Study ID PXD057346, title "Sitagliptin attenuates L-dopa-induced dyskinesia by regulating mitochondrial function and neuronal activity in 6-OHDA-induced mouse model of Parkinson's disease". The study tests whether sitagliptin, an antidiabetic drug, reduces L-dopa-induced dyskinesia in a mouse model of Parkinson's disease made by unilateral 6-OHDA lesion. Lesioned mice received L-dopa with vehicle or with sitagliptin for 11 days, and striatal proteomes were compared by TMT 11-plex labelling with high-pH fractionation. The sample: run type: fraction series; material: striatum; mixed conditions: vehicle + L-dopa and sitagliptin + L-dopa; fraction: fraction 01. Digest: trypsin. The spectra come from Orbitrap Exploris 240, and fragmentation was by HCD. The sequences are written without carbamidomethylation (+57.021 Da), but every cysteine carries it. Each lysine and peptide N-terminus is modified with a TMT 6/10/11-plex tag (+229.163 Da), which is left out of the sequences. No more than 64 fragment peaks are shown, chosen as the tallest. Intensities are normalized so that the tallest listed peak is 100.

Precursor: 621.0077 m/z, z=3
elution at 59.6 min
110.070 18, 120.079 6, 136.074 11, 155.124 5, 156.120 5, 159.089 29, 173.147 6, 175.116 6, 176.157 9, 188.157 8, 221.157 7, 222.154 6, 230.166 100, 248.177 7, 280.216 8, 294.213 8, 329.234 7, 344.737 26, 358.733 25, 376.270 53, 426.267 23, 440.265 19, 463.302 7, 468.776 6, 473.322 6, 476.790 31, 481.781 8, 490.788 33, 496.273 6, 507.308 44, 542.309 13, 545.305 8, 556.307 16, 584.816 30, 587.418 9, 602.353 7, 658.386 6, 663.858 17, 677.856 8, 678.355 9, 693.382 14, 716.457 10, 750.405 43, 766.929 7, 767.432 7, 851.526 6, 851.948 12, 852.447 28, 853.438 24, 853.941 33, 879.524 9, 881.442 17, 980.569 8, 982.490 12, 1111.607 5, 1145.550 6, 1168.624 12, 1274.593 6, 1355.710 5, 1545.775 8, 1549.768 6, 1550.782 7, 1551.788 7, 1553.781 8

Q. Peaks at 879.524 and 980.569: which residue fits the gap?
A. For a gap of 101.045, the match is threonine (T), with residue mass 101.048.

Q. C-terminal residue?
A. K = lysine.

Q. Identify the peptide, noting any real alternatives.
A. KEYTMGWMK, probability 0.99

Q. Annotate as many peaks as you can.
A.
  136.074 imm. Y
  159.089 imm. W
  230.166 whole tag
  294.213 b1^2
  358.733 b2^2
  376.270 y1
  440.265 b3^2
  481.781 b4-H2O^2
  490.788 b4^2
  507.308 y2
  556.307 b5^2
  584.816 b6^2
  587.418 b1
  677.856 b7^2
  678.355 b7^2+i
  693.382 y3
  716.457 b2
  750.405 y4
  851.526 a3
  879.524 b3
  881.442 y5
  980.569 b4
  982.490 y6
  1111.607 b5
  1145.550 y7
  1168.624 b6
  1274.593 y8

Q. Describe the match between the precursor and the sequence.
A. The m/z calculates to 621.0155, so the error is -12.5 ppm.

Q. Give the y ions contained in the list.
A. y1, y2, y3, y4, y5, y6, y7 and y8.